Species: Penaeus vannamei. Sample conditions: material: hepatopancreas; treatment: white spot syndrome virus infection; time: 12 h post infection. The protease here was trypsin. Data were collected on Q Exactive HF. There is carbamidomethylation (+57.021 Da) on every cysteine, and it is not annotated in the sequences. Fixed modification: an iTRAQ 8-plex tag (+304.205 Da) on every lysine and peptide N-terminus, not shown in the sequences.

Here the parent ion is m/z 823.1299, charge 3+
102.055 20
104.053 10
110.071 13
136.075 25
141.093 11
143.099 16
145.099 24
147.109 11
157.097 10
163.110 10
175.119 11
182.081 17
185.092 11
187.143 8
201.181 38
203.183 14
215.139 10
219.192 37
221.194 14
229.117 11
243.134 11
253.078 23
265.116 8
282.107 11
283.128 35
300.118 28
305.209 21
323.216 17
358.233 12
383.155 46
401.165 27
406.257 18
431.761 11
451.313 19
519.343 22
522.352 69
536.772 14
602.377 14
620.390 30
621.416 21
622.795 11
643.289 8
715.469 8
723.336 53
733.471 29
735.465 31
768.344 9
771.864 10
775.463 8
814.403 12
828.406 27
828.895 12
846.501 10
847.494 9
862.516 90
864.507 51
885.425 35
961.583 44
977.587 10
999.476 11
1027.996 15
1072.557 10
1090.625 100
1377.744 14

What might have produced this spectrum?
TITLEVEPSDTIENVKA
Estimated confidence: high, 99%
Lower-ranked matches: none in contention

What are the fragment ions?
{"522.352": "y2 +KA", "621.416": "y3 +V", "735.465": "y4 +N", "864.507": "y5 +E", "977.587": "y6 +I", "1377.744": "y10", "406.257": "b1 +T", "519.343": "b2 +I", "620.390": "b3 +T", "733.471": "b4 +L", "862.516": "b5 +E", "961.583": "b6 +V", "1090.625": "b7 +E", "846.501": "y5-H2O", "602.377": "b3-H2O", "715.469": "b4-H2O", "157.097": "PS-CO internal", "185.092": "PS internal", "187.143": "IT-CO internal", "215.139": "IT internal", "229.117": "EV internal", "243.134": "LE internal", "282.107": "PSD-H2O internal", "300.118": "PSD internal", "401.165": "PSDT internal", "643.289": "PSDTIE internal", "775.463": "ENVK internal", "102.055": "imm. E", "305.209": "tag ion"}

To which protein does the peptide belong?
Polyubiquitin-C (C7M84_016145, A0A3R7Q158), residues 12 to 28 (other genes whose proteins hold it: 6).